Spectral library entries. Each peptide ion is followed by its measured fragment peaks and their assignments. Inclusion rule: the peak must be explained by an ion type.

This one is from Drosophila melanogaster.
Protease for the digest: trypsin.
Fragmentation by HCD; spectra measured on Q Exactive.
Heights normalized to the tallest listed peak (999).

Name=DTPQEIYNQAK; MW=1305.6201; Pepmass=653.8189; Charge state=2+
mass/charge;abundance;Ion
101.0713;248;imm Q
102.0556;159;imm E
129.1023;999;y1-H2O
130.0863;184;y1-NH3
136.0757;677;imm Y
147.1126;443;y1
189.0866;213;a2
218.1500;257;y2
329.1810;137;y3-NH3
355.1617;376;PQE internal
460.2507;266;y4
488.2511;296;y8-H2O++
606.2932;137;y5-NH3
623.3184;367;y5
719.3644;135;y6-NH3
736.3953;213;y6
865.4396;213;y7
976.4717;156;y8-NH3
993.4984;126;y8
Assignment confidence: 99%